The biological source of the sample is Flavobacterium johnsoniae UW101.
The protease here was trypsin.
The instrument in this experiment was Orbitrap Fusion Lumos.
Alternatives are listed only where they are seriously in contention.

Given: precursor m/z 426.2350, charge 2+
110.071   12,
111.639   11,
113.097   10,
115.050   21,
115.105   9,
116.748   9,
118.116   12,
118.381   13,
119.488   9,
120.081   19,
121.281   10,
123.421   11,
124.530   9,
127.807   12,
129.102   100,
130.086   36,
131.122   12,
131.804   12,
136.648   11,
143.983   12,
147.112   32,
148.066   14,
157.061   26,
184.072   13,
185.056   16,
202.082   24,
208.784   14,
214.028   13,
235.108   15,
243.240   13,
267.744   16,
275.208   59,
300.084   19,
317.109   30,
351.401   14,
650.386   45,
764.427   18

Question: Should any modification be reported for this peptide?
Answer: No, none.

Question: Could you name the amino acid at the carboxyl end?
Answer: Lysine, K.

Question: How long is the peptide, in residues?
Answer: It has 7 residues.

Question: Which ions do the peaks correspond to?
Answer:
y1 +K	147.112
y2 +K	275.208
y5 +DFI	650.386
y6 +N	764.427
b2 +SN	202.082
b3 +D	317.109
y1-H2O	129.102
y1-NH3	130.086
b2-H2O	184.072
b2-NH3	185.056
b3-NH3	300.084
imm. F	120.081

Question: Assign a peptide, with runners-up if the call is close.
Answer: SNDFIKK [strong, 95%]